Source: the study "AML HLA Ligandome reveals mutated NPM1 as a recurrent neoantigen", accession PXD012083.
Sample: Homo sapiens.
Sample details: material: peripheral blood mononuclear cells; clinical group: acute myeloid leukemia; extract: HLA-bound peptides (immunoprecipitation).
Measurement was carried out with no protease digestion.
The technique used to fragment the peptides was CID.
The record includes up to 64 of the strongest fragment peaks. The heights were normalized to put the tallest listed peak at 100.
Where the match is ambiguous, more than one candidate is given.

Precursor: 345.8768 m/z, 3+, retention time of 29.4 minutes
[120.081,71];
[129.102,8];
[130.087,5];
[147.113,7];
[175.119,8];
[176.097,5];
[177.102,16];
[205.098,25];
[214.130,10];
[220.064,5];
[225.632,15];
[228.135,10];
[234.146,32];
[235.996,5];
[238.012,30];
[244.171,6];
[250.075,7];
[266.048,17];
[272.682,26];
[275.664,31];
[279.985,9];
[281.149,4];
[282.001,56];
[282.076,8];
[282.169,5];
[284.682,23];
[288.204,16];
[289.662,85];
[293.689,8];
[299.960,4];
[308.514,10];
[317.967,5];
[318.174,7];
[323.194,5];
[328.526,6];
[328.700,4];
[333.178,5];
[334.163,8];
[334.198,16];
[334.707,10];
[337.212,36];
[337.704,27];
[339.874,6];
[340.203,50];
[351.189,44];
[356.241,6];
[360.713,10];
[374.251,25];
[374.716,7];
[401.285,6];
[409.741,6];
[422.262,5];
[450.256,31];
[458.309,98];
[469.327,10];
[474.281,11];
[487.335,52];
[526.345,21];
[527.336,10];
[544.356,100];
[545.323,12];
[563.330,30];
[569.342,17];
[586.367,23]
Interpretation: GRHVQGILR (prob. 99%)
Modifications: none
Error: -1.1 ppm
Explained intensity: 37%
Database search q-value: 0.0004
Neutral mass: 1034.609 Da
Residues the ladder does not order: G1-R2
What each peak is:
175.119	y1
288.204	y2
401.285	y3
458.309	y4
586.367	y5
293.689	y5(2+)
214.130	b2
351.189	b3
176.097	b3(2+)
450.256	b4
225.632	b4(2+)
289.662	b5(2+)
318.174	b6(2+)
374.716	b7(2+)
569.342	y5-NH3
334.707	y6-NH3(2+)
333.178	b3-H2O
334.163	b3-NH3
281.149	b5-NH3(2+)
323.194	a3
422.262	a4
339.874	precursor-H2O(3+)
340.203	precursor-NH3(3+)